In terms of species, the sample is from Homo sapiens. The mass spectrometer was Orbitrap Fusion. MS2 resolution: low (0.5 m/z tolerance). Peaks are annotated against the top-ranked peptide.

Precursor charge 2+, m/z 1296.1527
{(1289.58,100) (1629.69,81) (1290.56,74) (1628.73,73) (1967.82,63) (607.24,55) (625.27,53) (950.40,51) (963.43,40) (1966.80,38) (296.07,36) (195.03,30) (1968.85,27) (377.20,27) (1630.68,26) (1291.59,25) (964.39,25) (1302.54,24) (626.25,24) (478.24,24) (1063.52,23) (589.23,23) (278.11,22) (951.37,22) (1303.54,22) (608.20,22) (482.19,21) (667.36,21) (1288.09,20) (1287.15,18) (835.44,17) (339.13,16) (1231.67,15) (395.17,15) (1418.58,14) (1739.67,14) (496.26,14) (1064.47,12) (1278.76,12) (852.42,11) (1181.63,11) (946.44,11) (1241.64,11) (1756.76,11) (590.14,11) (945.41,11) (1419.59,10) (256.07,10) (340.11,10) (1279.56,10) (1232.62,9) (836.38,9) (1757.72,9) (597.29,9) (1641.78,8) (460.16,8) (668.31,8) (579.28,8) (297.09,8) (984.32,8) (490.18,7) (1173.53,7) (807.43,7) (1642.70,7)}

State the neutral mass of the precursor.
Taking the proton mass 1.00728 off the m/z and then multiplying by 2 gives 2590.291 Da.

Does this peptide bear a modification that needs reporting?
Yes, the peptide carries a heavy SILAC label on R24.

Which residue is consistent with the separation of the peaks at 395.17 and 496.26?
A residue mass of 101.05, that of threonine (T), matches the observed gap of 101.09.

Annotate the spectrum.
b2 (195.03); y2 (256.07); b3-H2O (278.11); b3 (296.07); b4-H2O (377.20); b4 (395.17); b5-H2O (478.24); y4 (482.19); b5 (496.26); a6 (597.29); b6-H2O (607.24); b6-H2O 13C (608.20); b6 (625.27); b6 13C (626.25); y6 (667.36); y6 13C (668.31); a8 (807.43); b8 (835.44); b8 13C (836.38); b9-H2O (945.41); b9-NH3 (946.44); y9 (950.40); y9 13C (951.37); b9 (963.43); b9 13C (964.39); y18++ (984.32); y10 (1063.52); y10 13C (1064.47); b11 (1173.53); p-H2O++ (1287.15); p-NH3++ (1288.09); y12 (1289.58); y12 13C (1290.56); b12 (1302.54); b12 13C (1303.54); y13 (1418.58); y13 13C (1419.59); y15 (1628.73); y15 13C (1629.69); b15 (1641.78); b15 13C (1642.70); y16 (1756.76); y16 13C (1757.72); y18 (1966.80)

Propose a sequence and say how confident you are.
  GHTVTEPIQPLEPELPGEGQPEAR[+10.0083], probability 99%

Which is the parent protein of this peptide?
DNA-directed RNA polymerase I subunit RPA34 (POLR1G, O15446), residues 431 to 454.

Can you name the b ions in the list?
b2, b3, b4, b5, b6, b8, b9, b11, b12 and b15.